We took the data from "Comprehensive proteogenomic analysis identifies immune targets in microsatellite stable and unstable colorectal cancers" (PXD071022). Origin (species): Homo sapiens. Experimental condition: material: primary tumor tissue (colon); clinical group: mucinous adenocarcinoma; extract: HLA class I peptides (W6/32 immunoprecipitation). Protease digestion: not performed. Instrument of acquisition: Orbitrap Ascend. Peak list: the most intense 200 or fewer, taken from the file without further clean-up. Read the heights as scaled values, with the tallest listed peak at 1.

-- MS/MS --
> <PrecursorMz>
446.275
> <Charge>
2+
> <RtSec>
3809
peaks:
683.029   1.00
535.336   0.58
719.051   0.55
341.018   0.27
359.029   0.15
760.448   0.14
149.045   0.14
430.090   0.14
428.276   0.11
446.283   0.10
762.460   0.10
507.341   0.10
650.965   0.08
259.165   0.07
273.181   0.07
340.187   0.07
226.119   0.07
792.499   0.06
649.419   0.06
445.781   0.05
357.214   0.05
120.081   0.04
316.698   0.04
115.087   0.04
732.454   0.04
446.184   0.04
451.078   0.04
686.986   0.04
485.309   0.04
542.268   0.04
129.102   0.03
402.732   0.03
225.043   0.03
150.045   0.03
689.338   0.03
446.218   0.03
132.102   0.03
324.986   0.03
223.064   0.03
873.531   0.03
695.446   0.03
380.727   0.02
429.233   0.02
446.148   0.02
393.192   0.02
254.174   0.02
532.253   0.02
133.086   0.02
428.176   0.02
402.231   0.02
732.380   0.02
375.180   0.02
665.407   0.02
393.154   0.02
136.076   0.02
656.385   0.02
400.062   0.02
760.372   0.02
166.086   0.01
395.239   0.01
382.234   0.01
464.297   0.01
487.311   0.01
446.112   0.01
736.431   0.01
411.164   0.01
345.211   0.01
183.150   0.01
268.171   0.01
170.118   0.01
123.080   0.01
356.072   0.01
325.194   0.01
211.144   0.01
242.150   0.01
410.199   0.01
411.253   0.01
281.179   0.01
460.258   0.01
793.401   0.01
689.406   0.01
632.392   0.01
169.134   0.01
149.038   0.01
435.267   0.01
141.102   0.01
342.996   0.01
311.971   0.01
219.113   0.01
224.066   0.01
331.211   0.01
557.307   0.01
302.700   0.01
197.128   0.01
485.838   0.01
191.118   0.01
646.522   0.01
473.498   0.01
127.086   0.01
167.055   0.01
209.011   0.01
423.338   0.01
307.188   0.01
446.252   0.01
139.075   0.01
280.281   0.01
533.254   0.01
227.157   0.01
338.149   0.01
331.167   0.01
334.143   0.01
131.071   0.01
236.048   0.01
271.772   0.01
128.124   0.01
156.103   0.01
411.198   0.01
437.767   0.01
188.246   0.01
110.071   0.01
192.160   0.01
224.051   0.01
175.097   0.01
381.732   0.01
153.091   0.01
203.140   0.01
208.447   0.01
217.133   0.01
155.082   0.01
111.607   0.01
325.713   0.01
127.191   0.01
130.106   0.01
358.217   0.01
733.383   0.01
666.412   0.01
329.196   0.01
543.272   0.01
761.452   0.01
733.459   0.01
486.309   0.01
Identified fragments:
* 132.10 = y1
* 183.15 = a2
* 203.14 = y2
* 211.14 = b2
* 242.15 = y3-H2O
* 259.17 = b5-H2O^2
* 268.17 = b5^2
* 316.70 = b6^2
* 345.21 = b7^2
* 357.21 = y4
* 358.22 = y4 13C
* 380.73 = b8^2
* 507.34 = a5
* 535.34 = b5
* 632.39 = b6
* 689.41 = b7
* 732.45 = a8
* 733.46 = a8 13C
* 760.45 = b8
* 761.45 = b8 13C
Putative IDs:
1) LPARPPGAL: 45%
2) RPLAPPAGL: 15%
3) PRLPAPQI: 5%
More than one peptide fits the precursor and some of the fragments.
Neutral mass: 890.535 Da